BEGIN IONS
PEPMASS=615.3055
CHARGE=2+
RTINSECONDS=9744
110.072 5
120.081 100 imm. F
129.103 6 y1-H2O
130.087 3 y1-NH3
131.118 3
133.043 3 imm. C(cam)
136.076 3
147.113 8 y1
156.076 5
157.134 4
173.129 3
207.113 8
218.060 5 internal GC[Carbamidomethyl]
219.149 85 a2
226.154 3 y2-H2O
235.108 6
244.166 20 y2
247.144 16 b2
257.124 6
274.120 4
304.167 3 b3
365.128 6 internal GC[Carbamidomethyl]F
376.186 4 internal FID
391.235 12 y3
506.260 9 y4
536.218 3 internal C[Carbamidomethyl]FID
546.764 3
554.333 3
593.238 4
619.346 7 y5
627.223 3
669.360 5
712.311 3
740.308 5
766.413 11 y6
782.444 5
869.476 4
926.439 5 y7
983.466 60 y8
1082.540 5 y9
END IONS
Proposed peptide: FVGC[Carbamidomethyl]FIDFPK (confident)
Chemical formula: C60H84N12O14S
Calculated monoisotopic mass: 1228.5951 Da
Share of listed intensity explained: 83%
Source protein: Enoyl-CoA delta isomerase 2 (ECI2, O75521)
Position in protein: 227-236
Protein's organism: Homo sapiens
Measured neutral mass: 1228.596 Da
Residues the ladder does not order: none

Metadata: Organism: Homo sapiens. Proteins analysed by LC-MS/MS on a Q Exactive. Experimental condition: method: Q Exactive, LC-MS/MS. Fragmentation by HCD.